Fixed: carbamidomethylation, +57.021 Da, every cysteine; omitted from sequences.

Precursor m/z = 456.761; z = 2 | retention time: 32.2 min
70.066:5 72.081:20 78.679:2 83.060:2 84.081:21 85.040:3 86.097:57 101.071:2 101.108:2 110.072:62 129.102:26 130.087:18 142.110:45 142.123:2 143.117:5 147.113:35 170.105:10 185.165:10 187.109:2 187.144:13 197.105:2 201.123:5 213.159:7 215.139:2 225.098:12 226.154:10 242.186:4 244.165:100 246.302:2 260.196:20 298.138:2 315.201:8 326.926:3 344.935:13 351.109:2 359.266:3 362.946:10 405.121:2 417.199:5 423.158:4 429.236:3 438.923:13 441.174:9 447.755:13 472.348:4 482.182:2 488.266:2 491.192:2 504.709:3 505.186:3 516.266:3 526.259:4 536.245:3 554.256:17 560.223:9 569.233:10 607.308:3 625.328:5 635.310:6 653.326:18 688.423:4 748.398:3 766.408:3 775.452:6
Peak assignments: 147.113: y1 +K, 260.196: y2 +L, 359.266: y3 +V, 472.348: y4 +L, 688.423: y6 +TD, 775.452: y7 +S, 225.098: b2 +HS, 441.174: b4 +TD, 554.256: b5 +L, 653.326: b6 +V, 766.408: b7 +L, 129.102: y1-18, 130.087: y1-17, 242.186: y2-18, 423.158: b4-18, 536.245: b5-18, 635.310: b6-18, 748.398: b7-18, 197.105: a2, 526.259: a5, 625.328: a6, 447.755: prec-18(2+), 185.165: LV-28 internal, 213.159: LV internal, 417.199: STDL internal, 429.236: TDLV internal, 72.081: immonium V, 84.081: immonium K-17, 86.097: immonium L/I, 101.108: immonium K, 110.072: immonium H
Interpretation: HSTDLVLK - 99%
Mods: none
Chemical formula: C40H69N11O13
Calculated mass: 911.5076 Da
Share of listed intensity explained: 57%
Backbone bonds with an ion: 6 of 7
Protein: 5'-methylthioadenosine/S-adenosylhomocysteine nucleosidase (mtnN, A0ABM5LZJ8)
Protein's organism: Bacillus atrophaeus
Measured neutral mass: 911.507 Da
Order not shown by the fragments: T3-D4

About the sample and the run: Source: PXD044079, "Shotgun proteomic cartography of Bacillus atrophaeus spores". Organism: Bacillus atrophaeus ATCC 9372. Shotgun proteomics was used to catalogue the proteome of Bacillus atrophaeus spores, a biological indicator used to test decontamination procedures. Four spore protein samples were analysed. Conditions of this sample: strain: ATCC 9372; material: spores; extract: SDS-PAGE single band, trypsin digest. Digestion protease: trypsin. Run on Q Exactive HF.